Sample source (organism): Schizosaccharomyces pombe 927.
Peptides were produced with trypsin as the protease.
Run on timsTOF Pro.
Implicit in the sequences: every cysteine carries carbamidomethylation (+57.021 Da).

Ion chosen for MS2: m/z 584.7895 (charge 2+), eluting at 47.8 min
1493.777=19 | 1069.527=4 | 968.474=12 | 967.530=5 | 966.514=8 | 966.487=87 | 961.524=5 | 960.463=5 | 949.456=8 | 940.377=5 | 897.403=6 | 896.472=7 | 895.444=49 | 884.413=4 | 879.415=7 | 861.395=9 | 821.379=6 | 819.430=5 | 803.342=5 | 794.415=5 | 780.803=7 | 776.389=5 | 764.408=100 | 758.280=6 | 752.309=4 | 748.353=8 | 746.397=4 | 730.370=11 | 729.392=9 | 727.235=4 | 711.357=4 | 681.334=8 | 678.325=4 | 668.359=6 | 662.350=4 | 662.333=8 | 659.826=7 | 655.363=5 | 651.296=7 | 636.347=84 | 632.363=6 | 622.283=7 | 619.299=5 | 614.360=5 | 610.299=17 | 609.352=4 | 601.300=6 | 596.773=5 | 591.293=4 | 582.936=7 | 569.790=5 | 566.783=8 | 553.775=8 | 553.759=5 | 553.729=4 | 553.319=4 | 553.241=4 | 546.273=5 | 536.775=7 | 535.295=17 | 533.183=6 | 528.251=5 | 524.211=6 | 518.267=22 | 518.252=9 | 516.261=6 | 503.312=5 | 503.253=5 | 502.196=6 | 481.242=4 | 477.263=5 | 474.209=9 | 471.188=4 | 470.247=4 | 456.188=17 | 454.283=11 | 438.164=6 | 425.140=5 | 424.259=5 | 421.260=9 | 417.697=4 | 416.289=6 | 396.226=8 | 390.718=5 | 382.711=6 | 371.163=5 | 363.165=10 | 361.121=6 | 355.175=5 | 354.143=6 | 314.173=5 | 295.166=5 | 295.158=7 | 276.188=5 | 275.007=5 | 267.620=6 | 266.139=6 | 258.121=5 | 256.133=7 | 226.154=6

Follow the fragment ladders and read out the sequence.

Precursor at m/z 584.7895 and 2+, hence neutral mass 1167.564 Da.

y ions: C-terminus first, starting mass water plus a proton (19.018):
y? 421.260: +402.242 = a gap of unknown composition
y? 535.295: +114.035 = N
y? 636.347: +101.052 = T
y? 764.408: +128.061 = Q
y? 895.444: +131.036 = M
y? 966.487: +71.043 = A
Between the last y ion and the whole peptide (MH+): 202.08 = a gap that may be A + M, or T + T (this step gives no order)

Reading, N- to C-terminus: <gap 202.08>AMQTN<gap 402.242> (unresolved stretches are given as masses).

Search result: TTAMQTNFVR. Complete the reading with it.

202.08 Da is TT, whose residues add up to 202.095.
402.242 Da is FVR, whose residues add up to 402.238.
Calculated mass 1167.571 Da; observed 1167.564 Da.

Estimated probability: 0.99
Ion assignments: b3-H2O at 256.133 | internal TNF at 363.165 | y6++ at 382.711 | y3 at 421.260 | y4-NH3 at 518.267 | y4 at 535.295 | y5 at 636.347 | y6-H2O at 746.397 | y6 at 764.408 | y7 at 895.444 | y8-NH3 at 949.456 | y8 at 966.487